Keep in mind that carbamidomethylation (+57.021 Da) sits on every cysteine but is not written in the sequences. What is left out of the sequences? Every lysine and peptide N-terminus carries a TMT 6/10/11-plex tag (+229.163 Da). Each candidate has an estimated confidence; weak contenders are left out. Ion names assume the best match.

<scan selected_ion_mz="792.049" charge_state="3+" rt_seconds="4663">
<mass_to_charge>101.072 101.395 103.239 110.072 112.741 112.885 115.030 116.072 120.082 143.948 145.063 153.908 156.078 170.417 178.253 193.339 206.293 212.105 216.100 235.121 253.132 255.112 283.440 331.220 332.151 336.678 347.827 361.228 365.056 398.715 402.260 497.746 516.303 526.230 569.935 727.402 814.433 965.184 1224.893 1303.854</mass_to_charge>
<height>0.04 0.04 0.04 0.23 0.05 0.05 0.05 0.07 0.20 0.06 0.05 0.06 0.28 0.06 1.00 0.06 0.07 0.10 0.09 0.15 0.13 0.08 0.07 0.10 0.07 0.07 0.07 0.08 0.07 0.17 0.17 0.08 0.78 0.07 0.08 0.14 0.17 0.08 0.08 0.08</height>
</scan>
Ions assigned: [(156.078, "y1"), (253.132, "y2"), (526.230, "y5"), (332.151, "y6(2+)"), (331.220, "b1"), (402.260, "b2"), (516.303, "b3"), (727.402, "b5"), (814.433, "b6"), (235.121, "y2-H2O"), (145.063, "GS internal"), (212.105, "NP internal"), (216.100, "SQ internal"), (101.072, "Imm-Q"), (110.072, "Imm-H"), (120.082, "Imm-F")]
Match: TANPNSAGSQFFLM[+15.9949]HADSPH
Estimated confidence: 0.85
Elemental formula: C100[13C]4H153N28[15N]O33S; Calculated monoisotopic mass: 2373.1011 Da; Backbone bonds with an ion: 9 of 19; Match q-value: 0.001; Taxon: Desulfitobacterium hafniense; Specificity: one end was not made by the enzyme

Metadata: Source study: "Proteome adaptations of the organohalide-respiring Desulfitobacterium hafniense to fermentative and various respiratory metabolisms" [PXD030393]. Species of origin: Desulfitobacterium hafniense DCB-2. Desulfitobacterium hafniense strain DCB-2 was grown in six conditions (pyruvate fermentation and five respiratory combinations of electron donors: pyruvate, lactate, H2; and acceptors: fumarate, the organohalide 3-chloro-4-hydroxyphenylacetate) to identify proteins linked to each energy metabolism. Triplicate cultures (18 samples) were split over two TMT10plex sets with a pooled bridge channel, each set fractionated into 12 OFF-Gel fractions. Sample details: strain: DCB-2; material: cells; extract: OFF-Gel peptide fraction; fraction: 08. The digest was prepared with trypsin. MS/MS on Orbitrap Fusion Lumos, fragmentation by HCD.